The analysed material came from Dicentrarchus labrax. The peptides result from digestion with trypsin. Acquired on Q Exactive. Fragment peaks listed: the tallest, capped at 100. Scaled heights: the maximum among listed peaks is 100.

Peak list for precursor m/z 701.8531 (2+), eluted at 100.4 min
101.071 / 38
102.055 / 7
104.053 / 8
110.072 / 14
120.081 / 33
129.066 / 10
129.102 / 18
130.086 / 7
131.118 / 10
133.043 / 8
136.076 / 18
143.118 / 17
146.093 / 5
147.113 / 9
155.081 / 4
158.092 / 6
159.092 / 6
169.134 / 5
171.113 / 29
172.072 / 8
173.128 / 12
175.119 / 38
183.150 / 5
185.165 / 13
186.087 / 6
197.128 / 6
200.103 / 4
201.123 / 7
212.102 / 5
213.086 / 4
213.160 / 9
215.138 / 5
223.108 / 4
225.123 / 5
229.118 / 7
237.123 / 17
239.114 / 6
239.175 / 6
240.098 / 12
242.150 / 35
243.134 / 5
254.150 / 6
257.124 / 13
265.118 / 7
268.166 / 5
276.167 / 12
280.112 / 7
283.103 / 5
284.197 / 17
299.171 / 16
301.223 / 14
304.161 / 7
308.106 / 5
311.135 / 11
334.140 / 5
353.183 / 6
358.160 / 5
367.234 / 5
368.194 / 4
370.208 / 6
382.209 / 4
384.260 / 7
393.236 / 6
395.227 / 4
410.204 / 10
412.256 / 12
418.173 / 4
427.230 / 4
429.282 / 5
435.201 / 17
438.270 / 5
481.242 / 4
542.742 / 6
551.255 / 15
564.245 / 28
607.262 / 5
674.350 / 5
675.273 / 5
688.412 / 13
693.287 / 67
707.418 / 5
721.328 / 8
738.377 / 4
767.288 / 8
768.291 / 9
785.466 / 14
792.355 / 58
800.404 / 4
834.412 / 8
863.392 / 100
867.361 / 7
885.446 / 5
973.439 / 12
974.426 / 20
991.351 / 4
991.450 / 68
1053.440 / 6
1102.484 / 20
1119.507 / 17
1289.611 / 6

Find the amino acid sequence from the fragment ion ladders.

Neutral precursor mass: 1401.692 Da, from m/z 701.8531 at charge 2+.

y ladder, starting at 19.018 for water plus a proton, read from the C-terminus:
y1 175.119: +156.101 = R
y2 304.161: +129.042 = E
y3 435.201: +131.040 = M
y4 564.245: +129.044 = E
y5 693.287: +129.042 = E
y6 792.355: +99.068 = V
y7 863.392: +71.037 = A
y8 991.450: +128.058 = Q
y9 1119.507: +128.057 = Q
y11 1289.611: +170.104 = a mass that would fit A + V, or G + L/I
From the last y ion up to MH+: 113.09 = L/I

Here is the b series, read from the N-terminus and starting from a proton (1.007):
b2 171.113: +170.106 = a mass that would fit A + V, or G + L/I
b3 284.197: +113.084 = L/I
b4 412.256: +128.059 = Q

Joining the ladders at b 171.113 and y 1289.611: 57.02 = G

It matches LGLQQAVEEMER, which is 1401.692 Da by calculation. The ladders do not distinguish L from I.

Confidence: firm
Peaks accounted for: 863.392: y7 | 991.450: y8 | 693.287: y5 | 792.355: y6 | 101.071: immonium Q | 175.119: y1 | 242.150: int(LQ) | 171.113: b2 | 564.245: y4 | 974.426: y8-17 | 1102.484: y9-17 | 284.197: b3 | 1119.507: y9 | 435.201: y3 | 143.118: a2 | 299.171: int(GLQ) | 551.255: y9-18^2 | 257.124: int(QQ) | 973.439: y8-18 | 412.256: b4 | 104.053: immonium M | 201.123: int(VE-28) | 102.055: immonium E | 229.118: int(VE) | 304.161: y2 | 384.260: a4 | 1289.611: y11 | 158.092: y1-17 | 370.208: int(LQQ) | 358.160: int(VEE) | 675.273: y5-18 | 427.230: int(GLQQ) | 418.173: y3-17 | 200.103: int(QA) | 395.227: b4-17